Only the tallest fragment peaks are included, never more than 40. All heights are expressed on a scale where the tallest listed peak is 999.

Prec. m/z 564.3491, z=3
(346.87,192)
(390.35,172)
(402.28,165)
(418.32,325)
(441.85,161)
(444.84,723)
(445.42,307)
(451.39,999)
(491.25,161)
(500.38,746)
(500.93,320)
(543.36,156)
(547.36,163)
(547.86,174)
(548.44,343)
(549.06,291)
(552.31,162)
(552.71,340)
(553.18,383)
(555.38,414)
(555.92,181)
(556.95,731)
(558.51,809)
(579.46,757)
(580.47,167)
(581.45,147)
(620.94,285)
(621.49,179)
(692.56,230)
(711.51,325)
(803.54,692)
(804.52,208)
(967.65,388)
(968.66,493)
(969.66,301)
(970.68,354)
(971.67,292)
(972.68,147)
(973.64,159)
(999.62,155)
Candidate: (+304.21)-TAPQTPVLQK(+304.21)
P(correct): 90%
Runners-up: none found
Theoretical neutral mass: 1690.0275 Da | Matched intensity: 53% | Cleavages seen: 4 of 9 | Residues whose order the peaks leave open: T1-T5, P6-V7
Identified fragments:
| m/z | ion |
|---|---|
| 346.87 | y3++ |
| 402.28 | b5++ |
| 441.85 | b6-H2O++ |
| 444.84 | y5++ |
| 451.39 | y1 |
| 500.38 | b7++ |
| 547.86 | b8-H2O++ |
| 556.95 | b8++ |
| 558.51 | precursor-H2O+++ |
| 579.46 | y2 |
| 580.47 | y2 13C |
| 620.94 | b9++ |
| 692.56 | y3 |
| 803.54 | b5 |
| 804.52 | b5 13C |
| 999.62 | b7 |

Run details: The sample derives from Homo sapiens. OOPS (AGPC phase partition) interfaces and inputs solubilised in RapiGest, reduced, alkylated, trypsin digested, TMTpro labelled, high-pH reverse-phase fractionated; nano-LC C18 on Orbitrap Eclipse, DDA with TMT MS2/MS3. Conditions of this sample: material: cultured cells; extract: OOPS interface (RNA-bound proteins); mixed conditions: mesothelioma patient-derived cell lines 7T, 8T, 13T and healthy primary control cells. Peptides were produced with trypsin as the protease. For these spectra the fragmentation method was CID. Expect fragment mass errors of up to 0.5 m/z.